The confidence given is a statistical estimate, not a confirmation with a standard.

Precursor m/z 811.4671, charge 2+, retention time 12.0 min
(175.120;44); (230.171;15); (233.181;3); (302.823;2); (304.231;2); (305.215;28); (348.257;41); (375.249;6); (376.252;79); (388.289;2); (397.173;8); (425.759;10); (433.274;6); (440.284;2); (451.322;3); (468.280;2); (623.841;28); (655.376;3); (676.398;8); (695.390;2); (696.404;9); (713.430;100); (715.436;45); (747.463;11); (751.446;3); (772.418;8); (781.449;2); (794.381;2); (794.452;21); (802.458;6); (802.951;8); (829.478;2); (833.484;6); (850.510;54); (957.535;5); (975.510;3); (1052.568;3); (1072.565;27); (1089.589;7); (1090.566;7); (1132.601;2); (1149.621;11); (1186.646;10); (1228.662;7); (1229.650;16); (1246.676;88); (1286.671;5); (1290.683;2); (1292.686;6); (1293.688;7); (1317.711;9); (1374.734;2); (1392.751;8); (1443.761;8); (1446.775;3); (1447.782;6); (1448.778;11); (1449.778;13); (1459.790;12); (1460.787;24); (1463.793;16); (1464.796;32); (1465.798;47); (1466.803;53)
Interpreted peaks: y1 (175.120), intact tag (305.215), a1 (348.257), b1 (376.252), PPSD internal (397.173), y4++ (425.759), y8++ (623.841), DK[TMTpro]Q internal (676.398), b5 (772.418), precursor-H2O++ (802.458), precursor-NH3++ (802.951), PPSDK[TMTpro] internal (829.478), y4-NH3 (833.484), y4 (850.510), PPSDK[TMTpro]Q internal (957.535), PSDK[TMTpro]QD internal (975.510), y6 (1052.568), y7-NH3 (1132.601), y7 (1149.621), y8-H2O (1228.662), y8-NH3 (1229.650), y8 (1246.676)
Matches:
- [TMTpro]-APPSDK[TMTpro]QDR: firm, 98%
Calculated monoisotopic mass: 1620.9081 Da
Bonds covered: 5 of 8
Protein: Heat shock 70 kDa protein 4L (Hspa4l, P48722)
Protein positions: 559-567
Species: Mus musculus
Neutral mass: 1620.920 Da
Residues the ladder does not order: S4-D5, K6-D8

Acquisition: Species of origin: Mus musculus. Liver fractions run on short gels, in-gel trypsin digestion, TMT 18-plex labelling, pooled, basic pH reverse-phase offline fractionation, nano C18 acidic LC-MS/MS (90 min) in data-dependent HCD mode. Sample details: run type: fraction series; material: liver; fraction: 31. Digestion of the proteins employed trypsin. Precursors were fragmented using HCD; instrument: Orbitrap Exploris 480.